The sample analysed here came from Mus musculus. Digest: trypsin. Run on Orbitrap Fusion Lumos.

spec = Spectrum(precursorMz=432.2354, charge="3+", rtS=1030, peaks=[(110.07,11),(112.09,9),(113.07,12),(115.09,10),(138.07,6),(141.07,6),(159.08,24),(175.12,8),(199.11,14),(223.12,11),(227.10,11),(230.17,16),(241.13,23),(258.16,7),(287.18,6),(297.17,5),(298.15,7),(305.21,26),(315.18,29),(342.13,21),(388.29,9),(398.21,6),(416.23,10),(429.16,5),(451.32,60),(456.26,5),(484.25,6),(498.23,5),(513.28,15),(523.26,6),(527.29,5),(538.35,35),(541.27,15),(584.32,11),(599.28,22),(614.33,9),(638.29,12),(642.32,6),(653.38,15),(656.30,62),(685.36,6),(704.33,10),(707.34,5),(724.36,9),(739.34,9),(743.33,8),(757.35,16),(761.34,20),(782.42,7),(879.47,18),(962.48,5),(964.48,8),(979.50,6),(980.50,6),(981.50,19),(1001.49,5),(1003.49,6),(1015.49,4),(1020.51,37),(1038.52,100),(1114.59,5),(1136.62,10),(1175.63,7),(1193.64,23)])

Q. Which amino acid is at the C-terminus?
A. Lysine, i.e. K.

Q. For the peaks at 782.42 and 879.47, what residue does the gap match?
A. gap=97.05; residue=proline (P); residue mass=97.05

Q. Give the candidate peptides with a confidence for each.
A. TGTRPEDSK[+304.2071] (prob. 95%)

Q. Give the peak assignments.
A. 112.09 imm R-NH3, 141.07 b2-H2O, 159.08 b2, 297.17 int GTR-H2O, 305.21 tag ion, 315.18 int GTR, 342.13 int PED, 398.21 b4-H2O, 416.23 b4, 429.16 int PEDS, 451.32 y1, 484.25 int TRPE, 498.23 int RPED, 513.28 b5, 538.35 y2, 614.33 a6, 642.32 b6, 653.38 y3, 739.34 b7-H2O, 757.35 b7, 782.42 y4, 879.47 y5, 1136.62 y7, 1175.63 y8-H2O, 1193.64 y8

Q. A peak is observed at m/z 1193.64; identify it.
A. The peak at m/z 1193.64 is assigned to y8, which represents the last 8 residues (GTRPEDSK), charge 1+.

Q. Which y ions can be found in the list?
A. y1, y2, y3, y4, y5, y7 and y8.

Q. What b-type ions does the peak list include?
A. b2, b4, b5, b6 and b7.

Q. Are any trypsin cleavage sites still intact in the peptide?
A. No.